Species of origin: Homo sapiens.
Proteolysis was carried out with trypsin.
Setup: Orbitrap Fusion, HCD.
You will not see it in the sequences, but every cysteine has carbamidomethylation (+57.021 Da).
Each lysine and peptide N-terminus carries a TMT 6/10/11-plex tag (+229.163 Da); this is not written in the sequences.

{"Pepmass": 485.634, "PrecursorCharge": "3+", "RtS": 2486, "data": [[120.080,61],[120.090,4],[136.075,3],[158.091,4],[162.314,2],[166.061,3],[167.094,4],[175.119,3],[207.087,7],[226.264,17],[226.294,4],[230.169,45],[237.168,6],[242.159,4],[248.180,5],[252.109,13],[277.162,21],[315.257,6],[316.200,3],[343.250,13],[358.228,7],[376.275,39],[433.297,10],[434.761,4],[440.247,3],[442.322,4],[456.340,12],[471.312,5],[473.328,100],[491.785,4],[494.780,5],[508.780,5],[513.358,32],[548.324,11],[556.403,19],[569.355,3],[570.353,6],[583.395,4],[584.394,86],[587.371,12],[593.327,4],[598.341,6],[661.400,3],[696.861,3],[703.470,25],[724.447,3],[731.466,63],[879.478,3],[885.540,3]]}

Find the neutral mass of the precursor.
The value is 1453.880 Da, the product of (m/z − 1.00728) and 3.

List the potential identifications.
LLGAFHNPK
Estimated confidence: confident, 99%

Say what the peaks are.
[(120.080, "imm F"), (230.169, "intact tag"), (237.168, "y2^2"), (252.109, "internal HN"), (315.257, "a1"), (343.250, "b1"), (376.275, "y1"), (434.761, "b6^2"), (456.340, "b2"), (473.328, "y2"), (491.785, "b7^2"), (513.358, "b3"), (556.403, "a4"), (584.394, "b4"), (587.371, "y3"), (703.470, "a5"), (731.466, "b5")]

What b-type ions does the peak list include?
b1, b2, b3, b4, b5, b6 and b7.

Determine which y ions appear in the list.
y1, y2 and y3.